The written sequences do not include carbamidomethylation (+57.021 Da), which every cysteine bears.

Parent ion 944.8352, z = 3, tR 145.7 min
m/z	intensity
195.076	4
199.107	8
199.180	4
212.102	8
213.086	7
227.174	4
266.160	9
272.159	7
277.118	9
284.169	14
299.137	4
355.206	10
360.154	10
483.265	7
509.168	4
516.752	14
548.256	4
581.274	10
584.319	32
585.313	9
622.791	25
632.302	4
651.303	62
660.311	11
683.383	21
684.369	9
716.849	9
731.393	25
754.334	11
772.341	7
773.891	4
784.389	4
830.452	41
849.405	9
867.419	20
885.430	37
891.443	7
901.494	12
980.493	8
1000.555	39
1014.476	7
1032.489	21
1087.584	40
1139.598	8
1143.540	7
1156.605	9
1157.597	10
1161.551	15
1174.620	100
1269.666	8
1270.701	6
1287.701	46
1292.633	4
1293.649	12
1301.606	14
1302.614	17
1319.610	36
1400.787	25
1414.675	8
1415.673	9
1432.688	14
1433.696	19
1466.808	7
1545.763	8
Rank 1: TPNPSSTSLFETGLLISSGLFVTQAHK
P(correct): 0.65
Other contenders: PTNPSSTSLFETGLLISSGLFVTQAHK, 0.35
Two adjacent residues could be the other way round.
Identified fragments under the best match: b2 (199.11) | internal LL-CO (199.18) | internal PN (212.10) | internal LL (227.17) | y2-H2O (266.16) | internal TGL (272.16) | internal FE (277.12) | y2 (284.17) | y3 (355.21) | y4 (483.27) | y5 (584.32) | y6 (683.38) | b8-H2O (754.33) | b8 (772.34) | y7 (830.45) | b9-H2O (867.42) | b9 (885.43) | y9 (1000.56) | b10-H2O (1014.48) | b10 (1032.49) | y10 (1087.58) | b11-H2O (1143.54) | y11-H2O (1156.61) | y11-NH3 (1157.60) | b11 (1161.55) | y11 (1174.62) | y12 (1287.70) | b13-H2O (1301.61) | b13-H2O iso1 (1302.61) | b13 (1319.61) | y13 (1400.79) | b14-H2O (1414.68) | b14-NH3 (1415.67) | b14 (1432.69) | b14 iso1 (1433.70) | b15 (1545.76)

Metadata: The sample analysed here came from Mytilus edulis. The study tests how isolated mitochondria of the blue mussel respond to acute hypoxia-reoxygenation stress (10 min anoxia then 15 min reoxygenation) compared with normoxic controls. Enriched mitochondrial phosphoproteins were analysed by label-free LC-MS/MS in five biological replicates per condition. The sample: material: digestive gland mitochondria; extract: phosphoprotein enrichment; treatment: hypoxia-reoxygenation (10 min anoxia, 15 min reoxygenation). Digestion protease: trypsin. The instrument in this experiment was Q Exactive.